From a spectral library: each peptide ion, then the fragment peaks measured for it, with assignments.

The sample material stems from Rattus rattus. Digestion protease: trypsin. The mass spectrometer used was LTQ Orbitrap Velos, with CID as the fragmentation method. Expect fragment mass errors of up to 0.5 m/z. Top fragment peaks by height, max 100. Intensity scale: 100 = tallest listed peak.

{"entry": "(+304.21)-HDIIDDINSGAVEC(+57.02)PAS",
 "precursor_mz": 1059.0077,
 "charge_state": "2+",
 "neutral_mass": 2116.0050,
 "mz": [297.06,299.21,312.13,312.96,329.24,344.37,361.27,362.42,371.15,372.22,378.34,384.35,389.18,396.49,398.14,399.45,412.14,416.17,429.42,434.08,435.28,442.24,458.10,459.39,461.24,523.15,525.12,558.28,639.42,653.42,659.58,662.42,670.47,686.39,731.44,733.27,752.57,757.86,772.34,783.55,784.58,786.47,829.89,840.56,877.54,883.66,887.30,898.59,899.35,900.88,928.58,946.55,956.62,964.62,991.76,1012.99,1013.67,1014.38,1062.63,1113.68,1126.61,1127.45,1157.80,1222.69,1233.67,1237.75,1240.66,1241.79,1290.76,1309.59,1310.53,1322.47,1327.66,1328.82,1335.42,1384.82,1385.76,1406.68,1422.12,1455.78,1456.92,1457.76,1503.80,1513.01,1524.75,1536.77,1554.36,1554.99,1555.87,1571.95,1620.55,1676.60,1683.98,1685.01,1753.03,1827.07,1828.13,1844.08,1845.14,1937.77],
 "i": [8,20,20,13,53,9,8,9,10,9,13,35,100,12,8,9,19,15,11,23,13,20,12,23,13,15,23,22,19,9,12,11,53,12,10,11,10,9,12,14,21,15,8,8,12,10,12,62,30,15,10,59,10,13,24,30,46,13,10,10,45,15,11,10,17,19,44,32,20,27,10,12,20,24,9,52,15,18,21,32,47,14,19,11,17,21,22,35,63,8,13,24,69,15,8,13,8,21,8,10],
 "annotation": ["","","","","","","","","","","","","","","","","","y4-H2O","","y4","","b1","","","","","","","","","","y6","b3","","","y7","","","","b4","","","","","y9","","","b5","","","","","","","","","b6","","","","b7","b7 M+1","","b8-H2O","","","b8","b8 M+1","","","","","b9","","","b10","b10 M+1","","","b11","","","","","","b12-H2O","","b12","","","","","b13","b13 M+1","","","","b14","b14 M+1",""]}
Match confidence: 99%